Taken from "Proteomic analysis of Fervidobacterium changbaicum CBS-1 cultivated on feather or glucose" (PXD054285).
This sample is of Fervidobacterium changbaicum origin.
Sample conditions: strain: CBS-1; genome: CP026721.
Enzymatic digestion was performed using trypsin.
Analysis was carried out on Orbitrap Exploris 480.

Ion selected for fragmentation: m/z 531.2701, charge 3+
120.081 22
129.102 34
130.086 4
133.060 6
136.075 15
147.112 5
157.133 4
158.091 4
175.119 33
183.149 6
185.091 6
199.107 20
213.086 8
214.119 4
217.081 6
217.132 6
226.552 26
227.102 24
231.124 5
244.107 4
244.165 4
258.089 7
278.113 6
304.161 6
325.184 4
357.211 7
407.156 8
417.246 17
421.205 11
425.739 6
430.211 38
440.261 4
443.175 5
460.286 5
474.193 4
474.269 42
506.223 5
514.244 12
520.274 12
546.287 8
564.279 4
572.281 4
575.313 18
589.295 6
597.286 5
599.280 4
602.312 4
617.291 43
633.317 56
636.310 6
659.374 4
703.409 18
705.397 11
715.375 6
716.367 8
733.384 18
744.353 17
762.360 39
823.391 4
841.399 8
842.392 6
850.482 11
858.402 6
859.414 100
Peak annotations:
- y1, 175.12
- y2, 304.16
- y3, 417.25
- y4, 546.29
- y5, 633.32
- y6, 762.36
- y7, 859.41
- y7^2+, 430.21
- b3, 357.21
- b4, 520.27
- b6, 733.38
- y1-17, 158.09
- y6-18, 744.35
- y7-18, 841.40
- y7-17, 842.39
- y7-18^2+, 421.21
- b5-17, 617.29
- b6-18, 715.38
- b6-17, 716.37
- b11-17^2+, 636.31
- a6, 705.40
- internal PE-28, 199.11
- internal NV, 214.12
- internal ES, 217.08
- internal PE, 227.10
- internal YN, 278.11
- internal EYN, 407.16
- internal PESE, 443.18
- internal VEYN, 506.22
- imm. Y, 136.08
ID: KVEYNVPESEIER (99%)
PTMs: none
Monoisotopic mass: 1590.7890 Da
Mass error: -0.3 ppm
Matched intensity: 64%
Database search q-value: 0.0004
Neutral mass: 1590.788 Da